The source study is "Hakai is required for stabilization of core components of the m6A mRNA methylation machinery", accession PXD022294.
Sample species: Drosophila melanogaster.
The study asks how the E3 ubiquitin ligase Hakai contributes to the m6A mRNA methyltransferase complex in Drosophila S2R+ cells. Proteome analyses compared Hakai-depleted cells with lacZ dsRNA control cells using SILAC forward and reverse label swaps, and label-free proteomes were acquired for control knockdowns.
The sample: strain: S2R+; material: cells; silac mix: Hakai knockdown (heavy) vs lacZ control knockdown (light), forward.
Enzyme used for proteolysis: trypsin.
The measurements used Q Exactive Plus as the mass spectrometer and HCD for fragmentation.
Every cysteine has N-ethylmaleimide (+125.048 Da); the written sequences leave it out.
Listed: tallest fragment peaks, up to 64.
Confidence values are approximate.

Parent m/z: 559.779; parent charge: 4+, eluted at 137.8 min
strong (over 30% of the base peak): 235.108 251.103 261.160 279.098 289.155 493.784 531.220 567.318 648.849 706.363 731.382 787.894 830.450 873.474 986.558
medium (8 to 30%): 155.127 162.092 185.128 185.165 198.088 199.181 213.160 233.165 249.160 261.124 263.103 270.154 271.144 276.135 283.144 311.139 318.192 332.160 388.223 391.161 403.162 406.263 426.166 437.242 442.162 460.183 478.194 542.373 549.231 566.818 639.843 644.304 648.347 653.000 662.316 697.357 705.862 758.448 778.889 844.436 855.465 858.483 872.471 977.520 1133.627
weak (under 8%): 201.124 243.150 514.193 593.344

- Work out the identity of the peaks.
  [(155.13, "y1"), (270.15, "y2"), (406.26, "y3"), (542.37, "y4"), (758.45, "y6"), (873.47, "y7"), (437.24, "y7^2"), (986.56, "y8"), (493.78, "y8^2"), (1133.63, "y9"), (567.32, "y9^2"), (648.85, "y10^2"), (706.36, "y11^2"), (787.89, "y12^2"), (844.44, "y13^2"), (263.10, "b2"), (391.16, "b3"), (478.19, "b4"), (549.23, "b5"), (662.32, "b6"), (855.47, "y7-18"), (639.84, "y10-18^2"), (697.36, "y11-18^2"), (778.89, "y12-18^2"), (460.18, "b4-18"), (531.22, "b5-18"), (644.30, "b6-18"), (235.11, "a2"), (185.13, "internal AL"), (233.17, "internal FI-28"), (251.10, "internal YD-28"), (261.16, "internal FI"), (276.14, "internal FQ"), (279.10, "internal YD"), (283.14, "internal YF-28"), (311.14, "internal YF"), (426.17, "internal DYF"), (442.16, "internal YDY")]

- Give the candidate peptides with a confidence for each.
  DFQSALYDYFIDTDK(+8)K(+8)DK(+8)
Assignment confidence: 0.99